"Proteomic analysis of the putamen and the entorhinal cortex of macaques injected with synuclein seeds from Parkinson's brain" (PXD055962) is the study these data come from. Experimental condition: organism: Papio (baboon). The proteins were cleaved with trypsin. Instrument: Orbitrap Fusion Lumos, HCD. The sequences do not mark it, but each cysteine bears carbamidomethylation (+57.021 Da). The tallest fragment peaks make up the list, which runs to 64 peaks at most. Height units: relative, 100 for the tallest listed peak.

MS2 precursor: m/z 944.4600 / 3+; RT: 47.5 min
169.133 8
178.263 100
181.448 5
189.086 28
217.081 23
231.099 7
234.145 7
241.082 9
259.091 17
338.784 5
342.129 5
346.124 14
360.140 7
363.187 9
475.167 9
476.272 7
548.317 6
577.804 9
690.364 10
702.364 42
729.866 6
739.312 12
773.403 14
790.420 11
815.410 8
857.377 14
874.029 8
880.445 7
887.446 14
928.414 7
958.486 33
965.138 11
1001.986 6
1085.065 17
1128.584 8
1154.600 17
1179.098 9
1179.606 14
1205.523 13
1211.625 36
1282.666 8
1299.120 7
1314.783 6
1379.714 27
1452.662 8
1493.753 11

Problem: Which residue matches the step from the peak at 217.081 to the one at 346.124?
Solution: Gap: 129.043 | Match: glutamate (E) | Residue mass: 129.043

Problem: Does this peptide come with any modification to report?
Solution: No.

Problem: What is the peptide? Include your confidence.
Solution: SEEETSPLVTHQNPAGPVANAPELESK (high, 99%)

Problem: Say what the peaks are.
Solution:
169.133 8 ?
178.263 100 ?
181.448 5 ?
189.086 28 a2
217.081 23 b2
231.099 7 internal-ET
234.145 7 y2
241.082 9 internal-EE-H2O
259.091 17 internal-EE
338.784 5 ?
342.129 5 internal-EET-H2O
346.124 14 b3
360.140 7 internal-EET
363.187 9 y3
475.167 9 b4
476.272 7 y4
548.317 6 internal-PLVTH
577.804 9 y11^2
690.364 10 y14^2
702.364 42 y6
729.866 6 ?
739.312 12 ?
773.403 14 y7
790.420 11 ?
815.410 8 ?
857.377 14 ?
874.029 8 ?
880.445 7 ?
887.446 14 y8
928.414 7 ?
958.486 33 y9
965.138 11 ?
1001.986 6 ?
1085.065 17 y21^2
1128.584 8 y22^2
1154.600 17 y11
1179.098 9 y23^2
1179.606 14 y23^2+i
1205.523 13 ?
1211.625 36 y12
1282.666 8 y13
1299.120 7 ?
1314.783 6 ?
1379.714 27 y14
1452.662 8 b13
1493.753 11 y15